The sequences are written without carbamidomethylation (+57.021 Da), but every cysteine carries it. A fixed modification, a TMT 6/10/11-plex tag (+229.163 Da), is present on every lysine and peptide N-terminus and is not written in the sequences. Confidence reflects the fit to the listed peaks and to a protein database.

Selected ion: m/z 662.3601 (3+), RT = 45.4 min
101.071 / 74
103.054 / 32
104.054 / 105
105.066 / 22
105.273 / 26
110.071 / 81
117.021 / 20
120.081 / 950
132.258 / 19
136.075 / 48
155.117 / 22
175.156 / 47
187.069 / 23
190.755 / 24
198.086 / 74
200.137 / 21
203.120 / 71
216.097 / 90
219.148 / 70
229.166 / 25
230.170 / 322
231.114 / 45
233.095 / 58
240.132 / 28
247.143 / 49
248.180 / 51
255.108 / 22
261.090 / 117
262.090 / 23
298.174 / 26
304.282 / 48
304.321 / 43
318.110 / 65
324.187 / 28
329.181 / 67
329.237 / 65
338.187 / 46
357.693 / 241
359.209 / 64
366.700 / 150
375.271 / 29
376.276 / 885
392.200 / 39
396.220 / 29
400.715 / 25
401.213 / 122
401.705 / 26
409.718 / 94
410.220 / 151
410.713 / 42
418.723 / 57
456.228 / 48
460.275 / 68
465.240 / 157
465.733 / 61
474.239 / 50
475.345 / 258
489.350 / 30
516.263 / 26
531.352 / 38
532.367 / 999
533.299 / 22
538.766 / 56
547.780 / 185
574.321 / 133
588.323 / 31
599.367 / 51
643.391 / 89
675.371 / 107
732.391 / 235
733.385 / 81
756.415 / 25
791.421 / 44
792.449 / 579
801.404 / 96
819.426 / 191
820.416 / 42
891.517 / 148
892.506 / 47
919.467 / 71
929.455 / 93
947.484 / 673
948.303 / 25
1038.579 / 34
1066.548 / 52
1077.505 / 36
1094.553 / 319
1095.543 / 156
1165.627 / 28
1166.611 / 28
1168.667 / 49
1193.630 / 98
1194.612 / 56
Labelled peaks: 376.276 = y1, 475.345 = y2, 532.367 = y3, 792.449 = y5, 891.517 = y6, 1038.579 = y7, 329.237 = b1, 460.275 = b2, 574.321 = b3, 675.371 = b4, 732.391 = b5, 819.426 = b6, 947.484 = b7, 1094.553 = b8, 1193.630 = b9, 1165.627 = a9, 198.086 = int NT-H2O, 203.120 = int VM-CO, 216.097 = int NT, 219.148 = int FV-CO, 231.114 = int VM, 233.095 = int ME-CO, 247.143 = int FV, 261.090 = int ME, 318.110 = int MEG, 101.071 = immonium Q, 104.054 = immonium M, 120.081 = immonium F, 230.170 = tag ion
Plausible peptides:
- VMNTGSQFVMEGVK (prob. 99%)
Calculated monoisotopic mass: 1984.0527 Da
Error: +2.9 ppm
Matched intensity: 66%
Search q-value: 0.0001
Organism: Rattus norvegicus
Precursor neutral mass: 1984.058 Da
Residues whose order the peaks leave open: M10-E11

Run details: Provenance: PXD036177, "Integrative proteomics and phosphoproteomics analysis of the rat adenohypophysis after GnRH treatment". Taxonomy: Rattus norvegicus. The digest was prepared with trypsin. Instrument: Q Exactive HF, HCD.